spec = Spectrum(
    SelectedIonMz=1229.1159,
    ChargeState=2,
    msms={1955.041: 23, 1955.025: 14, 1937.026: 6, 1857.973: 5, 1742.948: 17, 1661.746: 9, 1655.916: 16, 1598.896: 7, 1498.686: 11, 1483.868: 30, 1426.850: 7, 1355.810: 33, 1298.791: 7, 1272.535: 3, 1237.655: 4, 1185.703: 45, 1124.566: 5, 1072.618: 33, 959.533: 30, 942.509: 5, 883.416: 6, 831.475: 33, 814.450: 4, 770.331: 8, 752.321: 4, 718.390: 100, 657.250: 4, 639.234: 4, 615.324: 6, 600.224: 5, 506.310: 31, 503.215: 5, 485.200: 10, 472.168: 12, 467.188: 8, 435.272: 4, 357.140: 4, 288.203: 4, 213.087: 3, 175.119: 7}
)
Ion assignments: 175.119: y1, 288.203: y2, 435.272: y3, 506.310: y4, 718.390: y6, 831.475: y7, 959.533: y8, 1072.618: y9, 1185.703: y10, 1298.791: y11, 1355.810: y12, 1426.850: y13, 1483.868: y14, 1598.896: y15, 1655.916: y16, 1742.948: y17, 1857.973: y18, 1955.025: y19, 503.215: b6, 1272.535: b15, 814.450: y7-NH3, 942.509: y8-NH3, 1937.026: y19-H2O, 485.200: b6-H2O, 213.087: PD internal, 357.140: PDSG internal, 472.168: PDSGD internal
Best candidate: GATGSEPDSGDGAGILLQIPDAFLR, 99%
Molecular formula: C106H169N29O38
Share of listed intensity explained: 83%
Bonds covered: 18 of 24
Source protein: Glutamate synthase (NADPH) large chain (gltB1, A0ABY3ZAX9)
Location: 71-95
Order not shown by the fragments: G1-E6, P20-D21

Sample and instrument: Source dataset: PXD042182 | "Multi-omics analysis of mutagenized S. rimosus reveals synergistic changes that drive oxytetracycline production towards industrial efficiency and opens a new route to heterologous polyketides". Source organism: Streptomyces rimosus subsp. rimosus. Sample conditions: material: cells. The protease used was trypsin. The spectra were recorded on Q Exactive HF. Charge deconvolution was applied to those fragments whose charge was readable.